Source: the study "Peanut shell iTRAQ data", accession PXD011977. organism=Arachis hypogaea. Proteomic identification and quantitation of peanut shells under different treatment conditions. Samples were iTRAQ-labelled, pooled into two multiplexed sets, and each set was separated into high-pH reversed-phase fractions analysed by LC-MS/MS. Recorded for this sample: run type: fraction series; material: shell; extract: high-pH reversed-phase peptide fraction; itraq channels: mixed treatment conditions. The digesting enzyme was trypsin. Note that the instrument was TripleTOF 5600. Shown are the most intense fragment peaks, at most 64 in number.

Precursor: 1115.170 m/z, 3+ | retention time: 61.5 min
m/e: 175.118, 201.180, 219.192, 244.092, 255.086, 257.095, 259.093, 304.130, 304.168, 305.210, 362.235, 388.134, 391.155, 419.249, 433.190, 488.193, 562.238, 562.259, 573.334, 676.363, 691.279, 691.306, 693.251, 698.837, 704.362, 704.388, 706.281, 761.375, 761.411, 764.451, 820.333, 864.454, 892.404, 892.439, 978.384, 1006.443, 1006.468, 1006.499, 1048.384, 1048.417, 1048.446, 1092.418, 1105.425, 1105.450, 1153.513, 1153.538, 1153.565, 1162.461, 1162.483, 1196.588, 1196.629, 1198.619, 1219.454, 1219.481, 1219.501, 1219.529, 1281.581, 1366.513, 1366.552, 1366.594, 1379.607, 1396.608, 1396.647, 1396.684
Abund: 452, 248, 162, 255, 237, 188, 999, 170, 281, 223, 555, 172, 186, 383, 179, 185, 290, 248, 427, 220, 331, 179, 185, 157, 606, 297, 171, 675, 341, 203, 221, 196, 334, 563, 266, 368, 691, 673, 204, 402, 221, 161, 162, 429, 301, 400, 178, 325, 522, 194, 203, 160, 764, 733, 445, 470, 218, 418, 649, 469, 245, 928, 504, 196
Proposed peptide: (itraq8)-GGPGMGMNFQDIFSSFFGGGPMEEEEER (confidence 99%)
Molecular formula: C138[13C]7H211N36[15N]O48S3 | Theoretical neutral mass: 3342.4575 Da | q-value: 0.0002 | Precursor neutral mass: 3342.488 Da | Order not shown by the fragments: P3-G4, I12-F16, P21-M22
Peak annotations:
| m/z | ion |
|---|---|
| 175.12 | y1 |
| 305.21 | cleaved tag |
| 362.24 | b1 |
| 388.13 | int EEE |
| 419.25 | b2 |
| 562.24 | y4 |
| 573.33 | b4 |
| 691.28 | y5 |
| 704.36 | b5 |
| 761.38 | b6 |
| 820.33 | y6 |
| 892.44 | b7 |
| 1006.47 | b8 |
| 1048.42 | y8 |
| 1105.45 | y9 |
| 1153.54 | b9 |
| 1162.46 | y10 |
| 1219.48 | y11 |
| 1281.58 | b10 |
| 1366.55 | y12 |
| 1379.61 | b11-17 |
| 1396.65 | b11 |